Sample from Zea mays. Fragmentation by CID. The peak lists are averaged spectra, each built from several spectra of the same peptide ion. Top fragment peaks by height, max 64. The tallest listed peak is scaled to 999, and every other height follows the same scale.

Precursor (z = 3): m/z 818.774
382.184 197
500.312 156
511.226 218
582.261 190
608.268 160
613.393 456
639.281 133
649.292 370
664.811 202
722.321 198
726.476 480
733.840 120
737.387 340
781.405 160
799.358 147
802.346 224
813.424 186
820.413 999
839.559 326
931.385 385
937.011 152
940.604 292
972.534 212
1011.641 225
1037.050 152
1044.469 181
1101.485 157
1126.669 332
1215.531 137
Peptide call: LMHEAGYELGNLDATLILQKPK [99%]
Theoretical neutral mass: 2453.2988 Da
Intensity explained: 75%
Bonds covered: 17 of 21
Labelled peaks: 382.184 -> b3 | 500.312 -> y4 | 511.226 -> b4 | 582.261 -> b5 | 608.268 -> b11^2+ | 613.393 -> y5 | 639.281 -> b6 | 664.811 -> b12^2+ | 722.321 -> b13^2+ | 726.476 -> y6 | 737.387 -> y20^3+ | 799.358 -> b15-18^2+ | 802.346 -> b7 | 839.559 -> y7 | 931.385 -> b8 | 937.011 -> y17^2+ | 940.604 -> y8 | 972.534 -> y18^2+ | 1011.641 -> y9 | 1037.050 -> y19^2+ | 1044.469 -> b9 | 1101.485 -> b10 | 1126.669 -> y10 | 1215.531 -> b11